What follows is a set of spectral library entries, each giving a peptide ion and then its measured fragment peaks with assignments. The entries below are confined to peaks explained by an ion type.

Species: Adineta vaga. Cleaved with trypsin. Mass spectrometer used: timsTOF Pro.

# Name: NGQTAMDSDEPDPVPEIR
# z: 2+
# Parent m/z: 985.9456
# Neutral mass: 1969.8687
mass/charge | intensity | assignment
:--- | :--- | :---
300.132 | 9 | b3
383.169 | 3 | b4-H2O
384.152 | 5 | b4-NH3
401.180 | 8 | b4
454.204 | 8 | b5-H2O
455.189 | 7 | b5-NH3
472.215 | 8 | b5
514.300 | 100 | y4
586.230 | 5 | b6-NH3
603.255 | 11 | b6
613.363 | 2 | y5
710.420 | 48 | y6
718.282 | 10 | b7
825.451 | 3 | y7
827.380 | 2 | y15-H2O²⁺
900.410 | 2 | y16²⁺
920.337 | 5 | b9
922.498 | 46 | y8
976.933 | 8 | precursor-H2O²⁺
977.436 | 16 | precursor-NH3²⁺
1032.358 | 4 | b10-NH3
1049.379 | 26 | b10
1051.534 | 7 | y9
1166.571 | 6 | y10
1253.602 | 8 | y11
1261.461 | 6 | b12
1368.625 | 9 | y12
1457.578 | 9 | b14
1499.681 | 3 | y13
1570.704 | 2 | y14
Confidence: 99%